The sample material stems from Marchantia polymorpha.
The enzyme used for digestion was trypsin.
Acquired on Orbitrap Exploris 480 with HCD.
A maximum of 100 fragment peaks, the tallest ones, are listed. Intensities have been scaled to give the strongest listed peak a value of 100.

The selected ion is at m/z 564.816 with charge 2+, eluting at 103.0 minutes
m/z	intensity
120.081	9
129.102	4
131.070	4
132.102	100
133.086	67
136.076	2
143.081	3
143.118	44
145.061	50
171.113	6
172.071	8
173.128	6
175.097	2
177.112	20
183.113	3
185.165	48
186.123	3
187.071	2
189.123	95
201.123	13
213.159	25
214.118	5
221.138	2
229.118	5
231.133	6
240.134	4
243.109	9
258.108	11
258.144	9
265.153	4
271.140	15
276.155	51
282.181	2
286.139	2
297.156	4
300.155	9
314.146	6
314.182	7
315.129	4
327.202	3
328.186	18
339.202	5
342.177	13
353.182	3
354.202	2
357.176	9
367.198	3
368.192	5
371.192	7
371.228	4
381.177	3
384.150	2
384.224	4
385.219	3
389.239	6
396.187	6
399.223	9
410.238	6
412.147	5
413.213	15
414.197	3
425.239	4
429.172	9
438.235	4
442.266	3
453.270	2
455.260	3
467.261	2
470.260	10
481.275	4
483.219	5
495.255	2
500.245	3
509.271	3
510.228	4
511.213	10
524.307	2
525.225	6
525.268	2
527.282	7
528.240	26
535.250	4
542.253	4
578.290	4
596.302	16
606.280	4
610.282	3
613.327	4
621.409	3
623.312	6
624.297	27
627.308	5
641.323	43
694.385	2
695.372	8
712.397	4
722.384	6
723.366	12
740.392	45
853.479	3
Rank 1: VLDAAGNVISGL
Probability correct: 99%
Also possible: none found
Molecular formula: C49H85N13O17
Calculated monoisotopic mass: 1127.6186 Da
From protein: Dihydrolipoyl dehydrogenase (AXG93_369s1030, A0A176VSI1)
Position in protein: 397-408
Precursor neutral mass: 1127.617 Da
Cleavage: one end was not made by the enzyme
Order not fixed by the main ion series: V1-L2
What each peak is:
| m/z | ion |
|---|---|
| 132.102 | y1 |
| 143.081 | int(AA) |
| 145.061 | int(SG) |
| 171.113 | y2-H2O |
| 172.071 | int(GN) |
| 173.128 | int(IS-CO) |
| 183.113 | int(IS-H2O) |
| 185.165 | a2 |
| 186.123 | int(NV-CO) |
| 187.071 | int(DA) |
| 189.123 | y2 |
| 201.123 | int(IS) |
| 213.159 | b2 |
| 214.118 | int(NV) |
| 229.118 | int(LD) |
| 243.109 | int(AGN) |
| 258.108 | int(DAA) |
| 258.144 | y3-H2O |
| 271.140 | int(GNV) |
| 276.155 | y3 |
| 300.155 | int(LDA) |
| 314.146 | int(AAGN) |
| 315.129 | int(DAAG) |
| 327.202 | int(NVI) |
| 328.186 | b3 |
| 342.177 | int(AGNV) |
| 371.192 | int(LDAA) |
| 371.228 | y4-H2O |
| 384.224 | int(GNVI) |
| 389.239 | y4 |
| 399.223 | b4 |
| 442.266 | a5 |
| 470.260 | b5 |
| 509.271 | b6-H2O |
| 527.282 | b6 |
| 613.327 | a7 |
| 623.312 | b7-H2O |
| 624.297 | b7-NH3 |
| 641.323 | b7 |
| 712.397 | y8-H2O |
| 722.384 | b8-H2O |
| 723.366 | b8-NH3 |
| 740.392 | b8 |
| 853.479 | b9 |